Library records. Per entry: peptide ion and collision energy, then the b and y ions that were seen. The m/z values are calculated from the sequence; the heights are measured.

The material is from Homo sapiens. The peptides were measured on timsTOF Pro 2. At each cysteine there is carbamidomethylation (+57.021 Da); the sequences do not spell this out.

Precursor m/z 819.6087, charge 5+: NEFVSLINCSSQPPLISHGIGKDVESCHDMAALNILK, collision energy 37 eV
mz: 244.09; ab: 32; assignment: b2 | mz: 391.16; ab: 52; assignment: b3 | mz: 487.32; ab: 23; assignment: y4 |
mz: 490.23; ab: 60; assignment: b4 | mz: 577.26; ab: 30; assignment: b5 | mz: 600.41; ab: 54; assignment: y5 |
mz: 643.32; ab: 74; assignment: y11(2+) | mz: 690.35; ab: 43; assignment: b6 | mz: 751.36; ab: 69; assignment: y13(2+) |
mz: 800.89; ab: 100; assignment: y14(2+) | mz: 803.43; ab: 41; assignment: b7 | mz: 858.41; ab: 32; assignment: y15(2+) |
mz: 917.47; ab: 51; assignment: b8 | mz: 988.55; ab: 38; assignment: y9 | mz: 1007.51; ab: 63; assignment: y18(2+) |
mz: 1036.02; ab: 82; assignment: y19(2+) | mz: 1077.50; ab: 71; assignment: b9 | mz: 1251.57; ab: 37; assignment: b11 |
mz: 1309.68; ab: 65; assignment: y24(2+) | mz: 1358.20; ab: 66; assignment: y25(2+) | mz: 1372.67; ab: 44; assignment: y12

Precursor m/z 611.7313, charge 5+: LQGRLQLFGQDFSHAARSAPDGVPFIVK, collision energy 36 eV
mz: 455.27; ab: 54; assignment: b4 | mz: 506.33; ab: 49; assignment: y4 | mz: 568.36; ab: 100; assignment: b5 |
mz: 571.33; ab: 19; assignment: b10(2+) | mz: 603.39; ab: 61; assignment: y5 | mz: 696.42; ab: 69; assignment: b6 |
mz: 702.45; ab: 61; assignment: y6 | mz: 714.40; ab: 98; assignment: y14(2+) | mz: 759.48; ab: 48; assignment: y7 |
mz: 782.93; ab: 86; assignment: y15(2+) | mz: 809.50; ab: 55; assignment: b7 | mz: 826.45; ab: 95; assignment: y16(2+) |
mz: 874.50; ab: 70; assignment: y8 | mz: 963.51; ab: 63; assignment: b17(2+) | mz: 1148.58; ab: 80; assignment: b21(2+)

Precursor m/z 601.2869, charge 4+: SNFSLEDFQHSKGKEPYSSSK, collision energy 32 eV
mz: 321.18; ab: 31; assignment: y3 | mz: 334.67; ab: 45; assignment: y6(2+) | mz: 349.15; ab: 49; assignment: b3 |
mz: 408.21; ab: 28; assignment: y4 | mz: 571.27; ab: 42; assignment: y5 | mz: 599.31; ab: 38; assignment: y11(2+) |
mz: 667.84; ab: 32; assignment: y12(2+) | mz: 668.32; ab: 25; assignment: y6 | mz: 731.87; ab: 30; assignment: y13(2+) |
mz: 797.37; ab: 21; assignment: y7 | mz: 805.40; ab: 52; assignment: y14(2+) | mz: 862.92; ab: 23; assignment: y15(2+) |
mz: 916.43; ab: 16; assignment: b16(2+) | mz: 927.44; ab: 100; assignment: y16(2+) | mz: 982.48; ab: 15; assignment: y9 |
mz: 983.98; ab: 30; assignment: y17(2+) | mz: 1027.49; ab: 26; assignment: y18(2+) | mz: 1110.58; ab: 12; assignment: y10 |
mz: 1197.61; ab: 13; assignment: y11 | mz: 1334.67; ab: 27; assignment: y12

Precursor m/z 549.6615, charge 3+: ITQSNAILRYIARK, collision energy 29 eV
mz: 460.30; ab: 23; assignment: y7(2+) | mz: 487.34; ab: 9; assignment: y4 | mz: 499.29; ab: 20; assignment: b9(2+) |
mz: 516.84; ab: 20; assignment: y8(2+) | mz: 552.36; ab: 20; assignment: y9(2+) | mz: 609.38; ab: 21; assignment: y10(2+) |
mz: 615.31; ab: 17; assignment: b6 | mz: 650.40; ab: 12; assignment: y5 | mz: 652.89; ab: 44; assignment: y11(2+) |
mz: 716.92; ab: 100; assignment: y12(2+) | mz: 767.45; ab: 96; assignment: y13(2+)

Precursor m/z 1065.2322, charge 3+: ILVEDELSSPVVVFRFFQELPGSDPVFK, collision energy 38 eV
mz: 326.24; ab: 29; assignment: b3 | mz: 455.29; ab: 50; assignment: b4 | mz: 490.30; ab: 70; assignment: y4 |
mz: 605.33; ab: 25; assignment: y5 | mz: 699.36; ab: 45; assignment: b6 | mz: 749.38; ab: 17; assignment: y7 |
mz: 812.44; ab: 65; assignment: b7 | mz: 846.44; ab: 100; assignment: y8 | mz: 899.47; ab: 51; assignment: b8 |
mz: 907.47; ab: 14; assignment: y15(2+) | mz: 986.50; ab: 39; assignment: b9 | mz: 989.54; ab: 61; assignment: b17(2+) |
mz: 1104.60; ab: 54; assignment: y19(2+) | mz: 1118.09; ab: 60; assignment: b19(2+) | mz: 1148.11; ab: 52; assignment: y20(2+) |
mz: 1174.63; ab: 48; assignment: b20(2+) | mz: 1191.63; ab: 42; assignment: y21(2+) | mz: 1312.69; ab: 26; assignment: y23(2+) |
mz: 1370.21; ab: 47; assignment: y24(2+) | mz: 1434.73; ab: 53; assignment: y25(2+)

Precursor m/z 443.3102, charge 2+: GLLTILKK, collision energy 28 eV
mz: 275.21; ab: 36; assignment: y2 | mz: 385.24; ab: 13; assignment: b4 | mz: 388.29; ab: 30; assignment: y3 |
mz: 501.38; ab: 11; assignment: y4 | mz: 602.42; ab: 46; assignment: y5 | mz: 715.51; ab: 100; assignment: y6

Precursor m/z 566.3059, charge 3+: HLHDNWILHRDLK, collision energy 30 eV
mz: 251.15; ab: 86; assignment: b2 | mz: 309.14; ab: 100; assignment: b5(2+) | mz: 503.24; ab: 25; assignment: b4 |
mz: 515.27; ab: 87; assignment: b8(2+) | mz: 531.32; ab: 26; assignment: y4 | mz: 540.82; ab: 89; assignment: y8(2+) |
mz: 597.84; ab: 43; assignment: y9(2+) | mz: 617.28; ab: 57; assignment: b5 | mz: 668.38; ab: 47; assignment: y5 |
mz: 719.36; ab: 51; assignment: b11(2+) | mz: 723.88; ab: 47; assignment: y11(2+) | mz: 775.90; ab: 60; assignment: b12(2+) |
mz: 780.43; ab: 73; assignment: y12(2+) | mz: 781.47; ab: 47; assignment: y6 | mz: 803.36; ab: 46; assignment: b6 |
mz: 894.55; ab: 41; assignment: y7 | mz: 1080.63; ab: 18; assignment: y8 | mz: 1166.59; ab: 7; assignment: b9 |
mz: 1194.67; ab: 36; assignment: y9

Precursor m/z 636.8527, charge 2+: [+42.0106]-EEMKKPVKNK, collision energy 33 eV
mz: 261.16; ab: 31; assignment: y2 | mz: 389.25; ab: 23; assignment: y3 | mz: 488.32; ab: 29; assignment: y4 |
mz: 585.37; ab: 21; assignment: y5 | mz: 785.39; ab: 100; assignment: b6 | mz: 884.45; ab: 53; assignment: b7 |
mz: 1012.55; ab: 20; assignment: b8 | mz: 1126.59; ab: 12; assignment: b9

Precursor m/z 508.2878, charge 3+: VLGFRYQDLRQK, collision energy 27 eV
mz: 431.27; ab: 18; assignment: y3 | mz: 544.36; ab: 17; assignment: y4 | mz: 553.81; ab: 27; assignment: y8(2+) |
mz: 624.85; ab: 18; assignment: b10(2+) | mz: 627.34; ab: 23; assignment: y9(2+) | mz: 655.85; ab: 100; assignment: y10(2+) |
mz: 688.88; ab: 15; assignment: b11(2+) | mz: 712.39; ab: 77; assignment: y11(2+) | mz: 787.44; ab: 15; assignment: y6 |
mz: 950.51; ab: 19; assignment: y7 | mz: 979.50; ab: 23; assignment: b8

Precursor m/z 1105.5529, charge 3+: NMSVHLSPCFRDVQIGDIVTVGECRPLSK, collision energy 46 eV
mz: 569.25; ab: 71; assignment: b5 | mz: 682.33; ab: 100; assignment: b6 | mz: 760.41; ab: 61; assignment: y6 |
mz: 889.46; ab: 63; assignment: y7 | mz: 892.93; ab: 81; assignment: b15(2+) | mz: 946.48; ab: 39; assignment: y8 |
mz: 1085.03; ab: 77; assignment: b19(2+) | mz: 1135.56; ab: 33; assignment: b20(2+) | mz: 1213.60; ab: 85; assignment: b22(2+) |
mz: 1317.16; ab: 83; assignment: y23(2+) | mz: 1373.70; ab: 62; assignment: y24(2+)

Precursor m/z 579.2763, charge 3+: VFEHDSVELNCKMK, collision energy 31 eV
mz: 247.14; ab: 68; assignment: b2 | mz: 278.15; ab: 57; assignment: y2 | mz: 340.66; ab: 60; assignment: y5(2+) |
mz: 358.16; ab: 52; assignment: b6(2+) | mz: 406.25; ab: 24; assignment: y3 | mz: 461.73; ab: 100; assignment: y7(2+) |
mz: 472.21; ab: 54; assignment: b8(2+) | mz: 513.25; ab: 33; assignment: b4 | mz: 566.28; ab: 86; assignment: y4 |
mz: 612.29; ab: 46; assignment: y10(2+) | mz: 628.27; ab: 36; assignment: b5 | mz: 680.32; ab: 81; assignment: y5 |
mz: 680.82; ab: 56; assignment: y11(2+) | mz: 715.30; ab: 62; assignment: b6 | mz: 745.34; ab: 52; assignment: y12(2+) |
mz: 793.41; ab: 12; assignment: y6 | mz: 814.37; ab: 47; assignment: b7 | mz: 818.88; ab: 34; assignment: y13(2+) |
mz: 922.45; ab: 49; assignment: y7 | mz: 943.42; ab: 63; assignment: b8 | mz: 1021.52; ab: 25; assignment: y8 |
mz: 1108.55; ab: 25; assignment: y9 | mz: 1170.54; ab: 5; assignment: b10 | mz: 1223.58; ab: 30; assignment: y10

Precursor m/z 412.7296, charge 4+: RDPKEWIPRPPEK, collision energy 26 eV
mz: 272.14; ab: 58; assignment: b2 | mz: 362.21; ab: 50; assignment: y6(2+) | mz: 369.19; ab: 57; assignment: b3 |
mz: 373.21; ab: 52; assignment: y3 | mz: 406.71; ab: 46; assignment: b6(2+) | mz: 470.26; ab: 49; assignment: y4 |
mz: 626.33; ab: 50; assignment: b5 | mz: 626.36; ab: 25; assignment: y5 | mz: 723.41; ab: 100; assignment: y6 |
mz: 812.40; ab: 11; assignment: b6 | mz: 836.50; ab: 30; assignment: y7 | mz: 1022.58; ab: 39; assignment: y8 |
mz: 1151.62; ab: 23; assignment: y9